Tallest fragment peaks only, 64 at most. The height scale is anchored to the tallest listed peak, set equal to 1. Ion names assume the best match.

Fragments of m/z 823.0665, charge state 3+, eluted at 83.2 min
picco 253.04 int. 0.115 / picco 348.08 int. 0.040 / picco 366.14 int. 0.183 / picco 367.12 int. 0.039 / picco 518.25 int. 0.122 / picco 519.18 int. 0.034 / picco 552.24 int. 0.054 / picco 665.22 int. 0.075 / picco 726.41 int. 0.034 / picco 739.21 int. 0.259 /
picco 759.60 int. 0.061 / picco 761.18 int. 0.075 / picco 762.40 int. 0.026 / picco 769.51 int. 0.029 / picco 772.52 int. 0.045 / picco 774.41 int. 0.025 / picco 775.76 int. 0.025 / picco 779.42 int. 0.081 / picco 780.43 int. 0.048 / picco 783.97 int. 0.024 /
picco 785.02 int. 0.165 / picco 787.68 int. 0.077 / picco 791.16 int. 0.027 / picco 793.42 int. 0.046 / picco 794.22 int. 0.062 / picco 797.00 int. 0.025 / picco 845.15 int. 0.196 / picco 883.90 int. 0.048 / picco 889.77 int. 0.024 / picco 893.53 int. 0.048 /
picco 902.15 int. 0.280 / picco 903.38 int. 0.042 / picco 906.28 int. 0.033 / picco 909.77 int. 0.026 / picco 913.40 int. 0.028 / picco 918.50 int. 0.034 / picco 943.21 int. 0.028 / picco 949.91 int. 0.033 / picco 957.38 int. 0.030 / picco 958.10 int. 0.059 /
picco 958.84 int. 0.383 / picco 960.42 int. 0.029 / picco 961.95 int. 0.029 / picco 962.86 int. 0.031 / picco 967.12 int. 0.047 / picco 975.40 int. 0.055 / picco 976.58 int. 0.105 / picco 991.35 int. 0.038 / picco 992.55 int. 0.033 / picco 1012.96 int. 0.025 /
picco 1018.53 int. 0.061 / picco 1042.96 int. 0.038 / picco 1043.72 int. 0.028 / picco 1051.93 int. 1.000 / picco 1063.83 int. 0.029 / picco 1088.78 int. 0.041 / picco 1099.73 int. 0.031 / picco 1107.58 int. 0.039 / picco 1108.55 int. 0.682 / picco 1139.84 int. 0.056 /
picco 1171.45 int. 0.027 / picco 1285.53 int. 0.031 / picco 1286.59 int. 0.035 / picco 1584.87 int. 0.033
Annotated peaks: y5+ (518.25), y9+ (1018.53), y16++ (902.15), y17++ (958.84), y18++ (1051.93), y19++ (1108.55), y20+++ (785.02), b2+ (253.04), b3+ (366.14), b4+ (552.24), b5+ (665.22), b6+ (779.42), b8+ (991.35), b13++ (775.76), b16++ (975.40), b3-H2O+ (348.08), y19+++ or y13++ (739.21), y15++ or b14-H2O++ (845.15), b3+ 13C (367.12), y5+ 13C (519.18), b6+ 13C (780.43)
Best match: DHLWLNPDC[Carbamidomethyl]GLKTRGWPETTA, probability 0.99
PTMs: carbamidomethylation on C9
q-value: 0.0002
Protein: Probable 5-methyltetrahydropteroyltriglutamate--homocysteine methyltransferase (met26, Q9UT19)
Organism: Schizosaccharomyces pombe
Order taken from the database: P7-D8, C9-K12, R14-W16, P17-A21

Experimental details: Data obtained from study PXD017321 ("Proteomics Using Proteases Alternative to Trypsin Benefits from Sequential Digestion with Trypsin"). The sample originates from Schizosaccharomyces pombe OY26. Conditions of this sample: strain: oy26; material: whole cell lysate; extract: in-gel digest with AspN. Proteins were digested with Asp-N. Instrument: LTQ Orbitrap Elite, CID. Fragment tolerance: 0.5 m/z.